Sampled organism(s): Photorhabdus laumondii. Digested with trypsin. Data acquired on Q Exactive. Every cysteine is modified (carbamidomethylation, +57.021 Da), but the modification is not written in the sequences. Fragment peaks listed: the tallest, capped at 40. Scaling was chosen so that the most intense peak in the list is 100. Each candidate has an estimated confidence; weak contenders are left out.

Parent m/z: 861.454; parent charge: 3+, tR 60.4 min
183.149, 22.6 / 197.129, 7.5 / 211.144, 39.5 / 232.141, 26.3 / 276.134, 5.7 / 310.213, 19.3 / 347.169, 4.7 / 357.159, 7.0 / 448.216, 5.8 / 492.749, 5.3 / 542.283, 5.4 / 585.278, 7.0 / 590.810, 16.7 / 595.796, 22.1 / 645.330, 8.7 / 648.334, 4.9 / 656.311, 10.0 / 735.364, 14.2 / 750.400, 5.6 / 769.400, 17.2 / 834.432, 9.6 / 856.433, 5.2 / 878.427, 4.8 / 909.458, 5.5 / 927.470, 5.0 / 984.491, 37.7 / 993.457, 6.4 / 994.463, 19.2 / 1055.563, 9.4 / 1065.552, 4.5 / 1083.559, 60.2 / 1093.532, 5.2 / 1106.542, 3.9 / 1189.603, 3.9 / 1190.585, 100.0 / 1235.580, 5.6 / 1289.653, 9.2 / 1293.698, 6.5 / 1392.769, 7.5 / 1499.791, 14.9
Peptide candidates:
1. TGAFHAAISAGVPIVPVCVSSITN[+0.9840]GR 0.99
Modifications: deamidation on N24
Explained intensity: 96%
Bond coverage: 18 of 25
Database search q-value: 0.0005
Protein match: 1-acyl-sn-glycerol-3-phosphate acyltransferase (GPY51_09675, A0A6L9JN36)
Organism: Photorhabdus laumondii
Fragment assignments: {"183.149": "PI-CO internal", "197.129": "VP internal", "211.144": "PI internal", "232.141": "y2", "276.134": "GAF internal", "310.213": "VPI internal", "347.169": "y3", "357.159": "PVC internal", "448.216": "y4", "492.749": "b11^2", "542.283": "b12^2", "585.278": "b6", "590.810": "b13^2", "595.796": "y11^2", "645.330": "y12^2", "648.334": "y6", "656.311": "b7", "735.364": "y7", "750.400": "y14^2", "769.400": "b8", "834.432": "y8", "856.433": "b9", "909.458": "b10-H2O", "927.470": "b10", "984.491": "b11", "994.463": "y9", "1055.563": "a12", "1065.552": "b12-H2O", "1083.559": "b12", "1093.532": "y10", "1190.585": "y11", "1289.653": "y12", "1293.698": "b14", "1392.769": "b15", "1499.791": "y14"}